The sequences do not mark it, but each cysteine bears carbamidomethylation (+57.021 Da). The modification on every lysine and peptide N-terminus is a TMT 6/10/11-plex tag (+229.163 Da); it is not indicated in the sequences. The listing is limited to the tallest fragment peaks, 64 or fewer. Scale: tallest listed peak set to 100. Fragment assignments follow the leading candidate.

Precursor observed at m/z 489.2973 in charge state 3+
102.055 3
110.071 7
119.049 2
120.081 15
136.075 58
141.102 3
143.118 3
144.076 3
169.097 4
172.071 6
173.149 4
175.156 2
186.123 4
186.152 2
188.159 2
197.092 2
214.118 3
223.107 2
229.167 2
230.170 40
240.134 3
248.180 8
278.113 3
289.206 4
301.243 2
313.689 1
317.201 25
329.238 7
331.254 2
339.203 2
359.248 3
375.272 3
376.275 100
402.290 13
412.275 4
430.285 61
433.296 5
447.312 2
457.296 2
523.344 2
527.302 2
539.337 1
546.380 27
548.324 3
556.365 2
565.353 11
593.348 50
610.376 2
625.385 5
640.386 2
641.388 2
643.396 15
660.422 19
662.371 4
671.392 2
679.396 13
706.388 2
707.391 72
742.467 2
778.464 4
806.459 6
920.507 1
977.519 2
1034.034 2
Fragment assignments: {"y1": 376.28, "b4": 707.39, "b2": 430.29, "imm. Y": 136.08, "b3": 593.35, "intact tag": 230.17, "y3": 546.38, "b1": 317.20, "y4": 660.42, "y4-NH3": 643.40, "a2": 402.29, "a4": 679.40, "a3": 565.35, "int. NG": 172.07, "b5": 806.46, "a1": 289.21, "int. NV-CO": 186.12, "b2-H2O": 412.28, "a5": 778.46, "int. YN": 278.11, "int. NV": 214.12, "y1-NH3": 359.25, "int. NG-CO": 144.08, "b7": 977.52, "y5-NH3": 742.47, "b6": 920.51}
Best candidate: SLYNVNGLK - 99%
Calculated monoisotopic mass: 1464.8706 Da
Precursor mass error: -0.4 ppm
Matched intensity: 82%
From protein: Aspartyl/asparaginyl beta-hydroxylase (Asph, Q8BSY0)
Residues: 546-554

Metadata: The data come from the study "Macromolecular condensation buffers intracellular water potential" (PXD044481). Biological source: Mus musculus. Sample details: material: primary lung fibroblasts; tmt channels: control, hypoosmotic, hyperosmotic, low temperature, high temperature (duplicates) mixed in one run. Proteolysis: trypsin. How were the spectra acquired? On Q Exactive, using HCD.